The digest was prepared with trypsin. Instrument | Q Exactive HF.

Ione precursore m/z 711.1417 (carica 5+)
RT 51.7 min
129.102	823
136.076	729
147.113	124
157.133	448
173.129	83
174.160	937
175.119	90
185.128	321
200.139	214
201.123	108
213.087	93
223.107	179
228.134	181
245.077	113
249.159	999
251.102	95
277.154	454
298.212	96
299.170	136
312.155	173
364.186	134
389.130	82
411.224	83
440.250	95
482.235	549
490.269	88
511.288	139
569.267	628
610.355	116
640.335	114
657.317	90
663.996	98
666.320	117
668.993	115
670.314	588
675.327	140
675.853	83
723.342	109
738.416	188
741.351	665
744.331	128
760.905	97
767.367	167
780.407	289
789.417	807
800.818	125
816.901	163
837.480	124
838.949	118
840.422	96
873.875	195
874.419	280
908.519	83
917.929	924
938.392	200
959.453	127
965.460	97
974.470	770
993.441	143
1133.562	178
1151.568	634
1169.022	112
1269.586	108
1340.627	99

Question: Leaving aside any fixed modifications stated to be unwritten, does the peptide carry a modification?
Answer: Yes. Mods: oxidation on M13.

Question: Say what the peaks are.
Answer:
| m/z | ion |
|---|---|
| 136.08 | immonium Y |
| 173.13 | internal LS-CO |
| 175.12 | y1 |
| 200.14 | internal AK |
| 201.12 | internal LS |
| 213.09 | internal PD |
| 223.11 | internal SY-CO |
| 228.13 | internal VGA |
| 245.08 | internal DE |
| 249.16 | a2 |
| 251.10 | internal SY |
| 277.15 | b2 |
| 299.17 | internal GAVA |
| 312.16 | internal PDV |
| 364.19 | b3 |
| 389.13 | internal SGDE |
| 411.22 | internal PDVV |
| 440.25 | internal KPDV |
| 482.24 | y4 |
| 569.27 | y5 |
| 640.34 | y12^2 |
| 670.31 | y6 |
| 675.85 | y13^2 |
| 723.34 | y7-H2O |
| 741.35 | y7 |
| 744.33 | b13^2 |
| 760.91 | y15^2 |
| 780.41 | y16-H2O^2 |
| 789.42 | y16^2 |
| 838.95 | y17^2 |
| 840.42 | y8 |
| 873.88 | b16^2 |
| 938.39 | b17^2 |
| 1133.56 | y11-H2O |
| 1151.57 | y11 |
| 1269.59 | b11 |
| 1340.63 | b12 |

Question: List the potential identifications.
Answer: YLSYSGAQHYVAM(+15.99)SGDEVGAVAKPDVVATSGSYR (prob. 99%)

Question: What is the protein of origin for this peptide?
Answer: SH3 domain-containing protein (JH395_04225, A0AAX1KBQ8, Lactiplantibacillus plantarum), residues 540 to 573; it is shared, with other genes numbering 1.

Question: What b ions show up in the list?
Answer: b2, b3, b11, b12, b13, b16 and b17.

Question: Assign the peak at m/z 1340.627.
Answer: m/z 1340.627 is labelled b12, which refers to the first 12 residues (YLSYSGAQHYVA), charge 1+.